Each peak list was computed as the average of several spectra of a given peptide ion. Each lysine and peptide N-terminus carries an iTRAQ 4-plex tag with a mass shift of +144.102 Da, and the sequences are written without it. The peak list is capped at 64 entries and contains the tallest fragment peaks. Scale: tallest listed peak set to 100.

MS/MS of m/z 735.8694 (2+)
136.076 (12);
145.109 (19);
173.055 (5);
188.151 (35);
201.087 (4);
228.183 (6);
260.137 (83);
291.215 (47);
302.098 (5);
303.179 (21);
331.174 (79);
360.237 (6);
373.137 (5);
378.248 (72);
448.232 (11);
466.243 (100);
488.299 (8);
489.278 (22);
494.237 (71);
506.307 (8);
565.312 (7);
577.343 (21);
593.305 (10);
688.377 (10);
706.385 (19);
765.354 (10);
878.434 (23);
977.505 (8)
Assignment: DAYVGDEAQSK (near certain)
Modifications: only the fixed ones
Peak labels: a3 = 466.243, b1 = 260.137, b2 = 331.174, y2 = 378.248, b3 = 494.237, y1 = 291.215, y7 = 878.434, y3-NH3 = 489.278, a2 = 303.179, y4 = 577.343, cleaved tag = 145.109, y5 = 706.385, Imm-Y = 136.076, b6 = 765.354, b4 = 593.305, y5-H2O = 688.377, y8 = 977.505, y3 = 506.307, y3-H2O = 488.299, a4 = 565.312, y2-H2O = 360.237, internal-GDEA = 373.137, internal-GDE = 302.098, internal-GD = 173.055, internal-EA = 201.087

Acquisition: organism=Arabidopsis thaliana. The peptide ions were fragmented by HCD.